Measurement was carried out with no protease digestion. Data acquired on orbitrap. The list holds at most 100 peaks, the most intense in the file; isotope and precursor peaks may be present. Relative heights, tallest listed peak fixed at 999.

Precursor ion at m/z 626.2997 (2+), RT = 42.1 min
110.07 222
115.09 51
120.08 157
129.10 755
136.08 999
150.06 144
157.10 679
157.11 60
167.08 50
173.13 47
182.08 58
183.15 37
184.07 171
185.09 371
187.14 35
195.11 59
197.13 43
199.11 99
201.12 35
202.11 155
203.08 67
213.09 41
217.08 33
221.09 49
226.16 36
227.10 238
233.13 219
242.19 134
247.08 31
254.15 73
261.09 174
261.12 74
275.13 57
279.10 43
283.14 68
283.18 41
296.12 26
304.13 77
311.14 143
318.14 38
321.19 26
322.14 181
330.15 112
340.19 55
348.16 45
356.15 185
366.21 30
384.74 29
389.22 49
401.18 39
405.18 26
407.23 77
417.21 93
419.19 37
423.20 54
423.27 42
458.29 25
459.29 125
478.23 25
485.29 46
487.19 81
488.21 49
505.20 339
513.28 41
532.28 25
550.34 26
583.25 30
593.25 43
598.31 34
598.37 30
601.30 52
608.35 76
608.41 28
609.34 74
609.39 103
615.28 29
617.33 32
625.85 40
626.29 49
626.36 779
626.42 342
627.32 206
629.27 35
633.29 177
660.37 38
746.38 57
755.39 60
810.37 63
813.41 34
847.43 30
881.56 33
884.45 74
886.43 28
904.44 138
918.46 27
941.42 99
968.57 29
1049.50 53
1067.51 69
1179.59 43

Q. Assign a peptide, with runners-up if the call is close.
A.
1) SPYGTLKPEEM, probability 99%

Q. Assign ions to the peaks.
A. [(150.06, "y1"), (279.10, "y2"), (505.20, "y4"), (633.29, "y5"), (746.38, "y6"), (847.43, "y7"), (904.44, "y8"), (1067.51, "y9"), (185.09, "b2"), (348.16, "b3"), (405.18, "b4"), (261.09, "y2-H2O"), (487.19, "y4-H2O"), (615.28, "y5-H2O"), (886.43, "y8-H2O"), (1049.50, "y9-H2O"), (167.08, "b2-H2O"), (330.15, "b3-H2O"), (488.21, "b5-H2O"), (601.30, "b6-H2O"), (157.10, "a2"), (304.13, "internal-YGT-H2O"), (318.14, "internal-PYG"), (322.14, "internal-YGT"), (356.15, "internal-PEE"), (419.19, "internal-PYGT"), (532.28, "internal-PYGTL"), (660.37, "internal-PYGTLK"), (136.08, "immonium Y")]